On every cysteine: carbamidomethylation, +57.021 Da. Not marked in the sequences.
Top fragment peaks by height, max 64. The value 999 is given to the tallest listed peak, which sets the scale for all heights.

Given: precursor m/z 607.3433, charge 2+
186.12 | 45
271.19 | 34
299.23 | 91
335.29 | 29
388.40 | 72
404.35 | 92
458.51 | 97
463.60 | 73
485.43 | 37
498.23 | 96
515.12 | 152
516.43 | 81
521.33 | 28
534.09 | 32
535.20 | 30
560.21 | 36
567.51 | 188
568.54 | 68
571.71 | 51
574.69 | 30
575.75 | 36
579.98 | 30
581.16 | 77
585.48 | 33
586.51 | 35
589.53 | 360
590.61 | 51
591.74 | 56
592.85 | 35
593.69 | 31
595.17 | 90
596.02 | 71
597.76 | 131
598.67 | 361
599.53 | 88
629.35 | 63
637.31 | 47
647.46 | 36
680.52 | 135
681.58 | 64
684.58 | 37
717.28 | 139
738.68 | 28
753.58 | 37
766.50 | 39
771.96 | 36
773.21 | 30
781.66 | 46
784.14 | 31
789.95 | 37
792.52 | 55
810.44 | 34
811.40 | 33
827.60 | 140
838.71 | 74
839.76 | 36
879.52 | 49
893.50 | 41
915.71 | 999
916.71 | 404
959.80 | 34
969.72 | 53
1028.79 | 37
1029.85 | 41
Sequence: ANIPLQEISTK - 95%
Mods: none
Theoretical neutral mass: 1212.6714 Da
Precursor mass error: +0.5 ppm
Explained intensity: 42%
Bond coverage: 5 of 10
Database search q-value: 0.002
Precursor neutral mass: 1212.672 Da
Order taken from the database: A1-N2, P4-Q6, S9-K11
Fragment assignments: 335.29 (y3) | 915.71 (y8) | 458.51 (y8 2+) | 515.12 (y9 2+) | 186.12 (b2) | 299.23 (b3) | 637.31 (b6) | 766.50 (b7) | 879.52 (b8) | 560.21 (y5-NH3) | 271.19 (a3) | 598.67 (precursor-H2O 2+) | 916.71 (y8 M+1)

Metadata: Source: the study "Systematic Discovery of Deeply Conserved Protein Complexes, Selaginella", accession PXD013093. Taxonomy: Selaginella moellendorffii. Recorded for this sample: run type: fraction series; material: green tissue; extract: native protein extract, size exclusion chromatography; fraction: SEC fraction 30. The proteins had been digested by trypsin. Spectra from Orbitrap Fusion Lumos. The fragment scans are low resolution (about ±0.5 m/z).